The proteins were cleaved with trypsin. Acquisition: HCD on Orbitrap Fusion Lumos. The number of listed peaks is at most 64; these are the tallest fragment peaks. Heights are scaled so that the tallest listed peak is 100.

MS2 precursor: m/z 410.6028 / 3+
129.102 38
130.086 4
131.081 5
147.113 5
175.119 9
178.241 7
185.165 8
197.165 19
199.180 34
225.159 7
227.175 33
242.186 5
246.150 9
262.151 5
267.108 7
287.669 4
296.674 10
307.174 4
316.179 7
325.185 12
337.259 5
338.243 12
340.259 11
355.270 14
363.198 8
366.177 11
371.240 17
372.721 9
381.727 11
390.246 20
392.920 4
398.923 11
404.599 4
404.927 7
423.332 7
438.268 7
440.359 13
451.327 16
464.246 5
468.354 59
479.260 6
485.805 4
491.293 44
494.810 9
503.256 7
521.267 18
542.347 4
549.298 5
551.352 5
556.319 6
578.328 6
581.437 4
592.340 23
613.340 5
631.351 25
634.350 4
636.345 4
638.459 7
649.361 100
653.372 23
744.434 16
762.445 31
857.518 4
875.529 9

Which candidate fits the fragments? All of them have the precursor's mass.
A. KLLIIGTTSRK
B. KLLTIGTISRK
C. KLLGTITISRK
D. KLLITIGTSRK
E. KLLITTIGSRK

KLLIIGTTSRK, option A.

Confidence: 99%
Peaks accounted for: 147.113: y1, 390.246: y3, 491.293: y4, 246.150: y4++, 592.340: y5, 296.674: y5++, 649.361: y6, 325.185: y6++, 762.445: y7, 381.727: y7++, 875.529: y8, 438.268: y8++, 494.810: y9++, 551.352: y10++, 242.186: b2, 355.270: b3, 468.354: b4, 581.437: b5, 638.459: b6, 542.347: b10++, 129.102: y1-H2O, 130.086: y1-NH3, 287.669: y5-H2O++, 631.351: y6-H2O, 316.179: y6-H2O++, 744.434: y7-H2O, 372.721: y7-H2O++, 857.518: y8-H2O, 485.805: y9-H2O++, 225.159: b2-NH3, 337.259: b3-H2O, 338.243: b3-NH3, 451.327: b4-NH3, 440.359: a4, 404.599: p-H2O+++, 404.927: p-NH3+++, 199.180: internal LL-CO, 227.175: internal LL, 340.259: internal LLI
Probably mixed in: LVEHVPGQPVR, charge 3, m/z 410.90; its peaks: 175.119: y1, 371.240: y3, 479.260: b4, 556.319: y5, 578.328: b5, 653.372: y6